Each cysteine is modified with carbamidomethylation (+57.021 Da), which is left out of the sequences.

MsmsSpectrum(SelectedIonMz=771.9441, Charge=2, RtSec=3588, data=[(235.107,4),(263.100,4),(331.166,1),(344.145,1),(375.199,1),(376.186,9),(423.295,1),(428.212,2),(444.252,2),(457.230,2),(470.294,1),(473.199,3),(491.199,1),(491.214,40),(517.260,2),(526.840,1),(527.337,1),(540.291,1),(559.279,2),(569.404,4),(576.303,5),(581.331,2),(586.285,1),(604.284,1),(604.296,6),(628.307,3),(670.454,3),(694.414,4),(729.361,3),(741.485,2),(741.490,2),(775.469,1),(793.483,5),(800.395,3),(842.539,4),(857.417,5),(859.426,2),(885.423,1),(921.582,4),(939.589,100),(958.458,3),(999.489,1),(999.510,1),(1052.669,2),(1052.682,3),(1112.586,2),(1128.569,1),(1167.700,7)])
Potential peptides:
- DFLDIPTATPLIVK - secure, 99%
Bond coverage: 8 of 13
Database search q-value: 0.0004
Neutral mass: 1541.874 Da
Peptide ends: one end was not made by the enzyme
Peak identities:
y5+ 569.404
y6+ 670.454
y7+ 741.485
y8+ 842.539
y9+ 939.589
y9++ 470.294
y10+ 1052.669
y10++ 526.840
y11+ 1167.700
b2+ 263.100
b3+ 376.186
b4+ 491.214
b5+ 604.296
y9-H2O+ 921.582
b4-H2O+ 473.199
b5-H2O+ 586.285
a2+ 235.107
a5+ 576.303
internal-PLIV 423.295
internal-PTATPL 581.331

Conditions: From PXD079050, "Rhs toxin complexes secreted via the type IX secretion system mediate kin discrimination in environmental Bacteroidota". Sample species: Chryseobacterium nematophagum. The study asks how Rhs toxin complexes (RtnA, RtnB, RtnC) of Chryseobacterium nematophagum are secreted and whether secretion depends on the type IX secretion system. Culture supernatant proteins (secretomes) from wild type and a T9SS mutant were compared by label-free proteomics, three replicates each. Enzyme: trypsin. Mass spectrometer used: timsTOF HT.